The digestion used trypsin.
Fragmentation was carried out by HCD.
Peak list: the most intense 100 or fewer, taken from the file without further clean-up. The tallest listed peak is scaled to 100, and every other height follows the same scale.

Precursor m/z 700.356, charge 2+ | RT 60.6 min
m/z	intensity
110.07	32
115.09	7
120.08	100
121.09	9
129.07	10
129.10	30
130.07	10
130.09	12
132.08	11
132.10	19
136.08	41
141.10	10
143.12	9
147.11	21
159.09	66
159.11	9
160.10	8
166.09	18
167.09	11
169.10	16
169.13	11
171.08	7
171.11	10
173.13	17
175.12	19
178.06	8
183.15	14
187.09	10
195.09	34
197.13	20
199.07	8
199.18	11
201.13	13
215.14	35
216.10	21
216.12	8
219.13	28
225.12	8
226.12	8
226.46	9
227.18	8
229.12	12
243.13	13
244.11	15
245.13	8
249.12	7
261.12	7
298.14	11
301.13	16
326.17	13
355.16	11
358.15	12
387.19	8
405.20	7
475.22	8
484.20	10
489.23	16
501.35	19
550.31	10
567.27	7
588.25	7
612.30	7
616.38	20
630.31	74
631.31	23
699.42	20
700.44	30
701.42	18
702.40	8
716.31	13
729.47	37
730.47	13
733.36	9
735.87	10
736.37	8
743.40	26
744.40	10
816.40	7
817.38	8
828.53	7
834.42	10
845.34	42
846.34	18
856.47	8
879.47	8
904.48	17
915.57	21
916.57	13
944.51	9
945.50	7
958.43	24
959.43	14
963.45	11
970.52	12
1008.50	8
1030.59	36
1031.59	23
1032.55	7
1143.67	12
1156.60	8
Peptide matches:
1. GWWNILPQEEK [99%]
Mods: none | Chemical formula: C66H94N16O18 | Share of listed intensity explained: 21% | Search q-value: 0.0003 | Measured neutral mass: 1398.697 Da
Peak assignments: y1-H2O at 129.10, y1-NH3 at 130.09, y1 at 147.11, imm. W at 159.09, imm. W M+1 at 160.10, b2 at 244.11, y3-H2O at 387.19, y3 at 405.20, y5-H2O at 612.30, y5 at 630.31, y5 M+1 at 631.31, y6 at 743.40, y6 M+1 at 744.40, y7 at 856.47, y8 at 970.52, y9 at 1156.60